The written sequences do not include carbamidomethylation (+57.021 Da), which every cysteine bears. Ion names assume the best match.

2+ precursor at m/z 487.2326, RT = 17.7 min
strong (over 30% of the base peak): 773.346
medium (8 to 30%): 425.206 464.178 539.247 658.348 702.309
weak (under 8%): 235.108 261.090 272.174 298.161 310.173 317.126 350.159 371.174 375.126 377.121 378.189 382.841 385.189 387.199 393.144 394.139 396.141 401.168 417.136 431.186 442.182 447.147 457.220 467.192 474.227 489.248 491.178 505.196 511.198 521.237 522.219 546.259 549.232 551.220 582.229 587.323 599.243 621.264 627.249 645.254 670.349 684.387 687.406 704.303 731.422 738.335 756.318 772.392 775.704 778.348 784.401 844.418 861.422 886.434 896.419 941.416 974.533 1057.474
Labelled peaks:
310.173 → y2
425.206 → y3
539.247 → y4
702.309 → y5
773.346 → y6
886.434 → y7
521.237 → y4-H2O
522.219 → y4-NH3
756.318 → y6-NH3
235.108 → int(AY)
393.144 → int(YND)
464.178 → int(AYND)
Likeliest peptide: SIAYNDYK
Conf.: 0.99
Not ruled out: nothing close
Modified residues: none
Formula: C44H64N10O15
Calculated mass: 972.4553 Da
Mass error: -4.7 ppm
Explained intensity: 62%
Cleavages seen: 6 of 7
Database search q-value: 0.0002
Organism: Flavobacterium johnsoniae
Measured neutral mass: 972.451 Da
Residues the ladder does not order: Y7-K8

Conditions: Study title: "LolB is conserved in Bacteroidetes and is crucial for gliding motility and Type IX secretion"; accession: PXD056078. The sample was taken from Flavobacterium johnsoniae. Proteolysis was carried out with trypsin. Measured on timsTOF Pro.